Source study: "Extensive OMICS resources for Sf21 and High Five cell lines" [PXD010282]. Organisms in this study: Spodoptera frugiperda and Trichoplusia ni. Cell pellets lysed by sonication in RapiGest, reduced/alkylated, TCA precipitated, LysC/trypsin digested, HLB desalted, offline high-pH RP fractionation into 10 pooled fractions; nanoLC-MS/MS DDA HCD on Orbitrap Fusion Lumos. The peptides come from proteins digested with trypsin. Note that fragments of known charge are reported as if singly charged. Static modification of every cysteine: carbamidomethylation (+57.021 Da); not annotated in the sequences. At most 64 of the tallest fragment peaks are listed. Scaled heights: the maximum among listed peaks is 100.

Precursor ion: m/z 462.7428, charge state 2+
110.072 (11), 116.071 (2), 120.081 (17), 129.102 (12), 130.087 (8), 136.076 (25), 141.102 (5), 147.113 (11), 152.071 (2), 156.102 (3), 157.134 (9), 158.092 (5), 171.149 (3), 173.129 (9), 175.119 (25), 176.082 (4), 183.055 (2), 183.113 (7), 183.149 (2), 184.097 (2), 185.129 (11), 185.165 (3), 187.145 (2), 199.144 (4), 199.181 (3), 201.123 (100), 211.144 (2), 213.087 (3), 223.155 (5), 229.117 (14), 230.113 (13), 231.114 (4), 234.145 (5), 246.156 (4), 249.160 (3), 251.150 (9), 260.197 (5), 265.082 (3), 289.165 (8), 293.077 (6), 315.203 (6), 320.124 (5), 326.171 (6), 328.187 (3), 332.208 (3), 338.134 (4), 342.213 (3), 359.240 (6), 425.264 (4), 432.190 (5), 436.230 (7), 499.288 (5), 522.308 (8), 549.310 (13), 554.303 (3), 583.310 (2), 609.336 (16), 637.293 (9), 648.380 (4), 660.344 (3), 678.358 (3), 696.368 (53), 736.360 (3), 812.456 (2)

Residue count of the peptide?
Peptide length = 8 residues.

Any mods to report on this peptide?
None to report.

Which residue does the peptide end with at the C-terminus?
Residue: arginine (R).

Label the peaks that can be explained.
136.08  Imm-Y
157.13  int(LA-CO)
158.09  y1-NH3
175.12  y1
185.13  int(LA)
201.12  a2
229.12  b2
246.16  y2
320.12  int(SSY-H2O)
338.13  int(SSY)
342.21  y3-NH3
359.24  y3
522.31  y4
609.34  y5
678.36  y6-H2O
696.37  y6

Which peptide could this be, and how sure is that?
  DLSSYLAR (99%)